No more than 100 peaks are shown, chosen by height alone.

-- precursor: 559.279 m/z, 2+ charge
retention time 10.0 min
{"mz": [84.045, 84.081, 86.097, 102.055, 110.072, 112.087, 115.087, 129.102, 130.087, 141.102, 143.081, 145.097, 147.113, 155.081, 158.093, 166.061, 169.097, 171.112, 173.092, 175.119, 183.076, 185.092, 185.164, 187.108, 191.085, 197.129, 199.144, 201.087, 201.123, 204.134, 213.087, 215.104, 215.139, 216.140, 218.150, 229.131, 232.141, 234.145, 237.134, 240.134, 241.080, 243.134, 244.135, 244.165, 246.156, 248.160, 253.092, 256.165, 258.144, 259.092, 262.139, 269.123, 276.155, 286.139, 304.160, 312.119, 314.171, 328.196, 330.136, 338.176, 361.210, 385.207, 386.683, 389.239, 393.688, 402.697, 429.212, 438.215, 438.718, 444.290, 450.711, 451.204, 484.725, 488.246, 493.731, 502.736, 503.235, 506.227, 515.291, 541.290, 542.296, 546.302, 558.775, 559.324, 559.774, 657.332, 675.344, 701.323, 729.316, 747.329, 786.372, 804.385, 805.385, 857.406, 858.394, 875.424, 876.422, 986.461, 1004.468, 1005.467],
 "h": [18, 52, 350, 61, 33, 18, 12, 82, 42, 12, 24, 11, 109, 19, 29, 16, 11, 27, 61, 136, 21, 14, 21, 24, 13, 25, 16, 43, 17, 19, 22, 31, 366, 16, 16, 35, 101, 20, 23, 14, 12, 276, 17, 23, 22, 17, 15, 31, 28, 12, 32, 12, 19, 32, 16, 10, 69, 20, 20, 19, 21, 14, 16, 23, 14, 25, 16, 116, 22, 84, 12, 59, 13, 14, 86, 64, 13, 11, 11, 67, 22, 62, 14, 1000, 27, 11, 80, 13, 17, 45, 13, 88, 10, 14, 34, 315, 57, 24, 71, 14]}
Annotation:
- a2, 215.14
- imm(L/I), 86.10
- y7, 875.42
- b2, 243.13
- y7^2, 438.22
- y1, 147.11
- y6, 804.39
- y8-H2O^2, 493.73
- y1-H2O, 129.10
- y5, 675.34
- y8, 1004.47
- b3, 314.17
- y8^2, 502.74
- y4, 546.30
- imm(E), 102.06
- int(EA-CO), 173.09
- y7+i, 876.42
- imm(K-NH3), 84.08
- int(EA), 201.09
- y1-NH3, 130.09
- y7-NH3, 858.39
- y2-H2O, 258.14
- y6^2, 402.70
- y8-H2O, 986.46
- y7^2+i, 438.72
- int(EA-H2O), 183.08
- y2, 276.16
- y5^2, 338.18
- imm(R-NH3), 112.09
- imm(E-H2O), 84.05
- b2+i, 244.14
- y7-H2O^2, 429.21
- a2+i, 216.14
- y6-H2O^2, 393.69
- y8+i, 1005.47
- y7-H2O, 857.41
- y8^2+i, 503.24
- y6-H2O, 786.37
- int(EE), 259.09
- int(EE-H2O), 241.08
- y5-H2O, 657.33
- y6+i, 805.39
Top hit: LEAEENREK (confident, 99%)
Elemental formula: C45H76N14O19
Cleavages seen: 7 of 8
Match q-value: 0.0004
Protein's organism: Caenorhabditis elegans
Precursor neutral mass: 1116.543 Da
Order taken from the database: N6-R7

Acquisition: The study covers Caenorhabditis elegans and Homo sapiens. Proteins were cut into peptides with trypsin. Instrument = Q Exactive HF; fragmentation = HCD.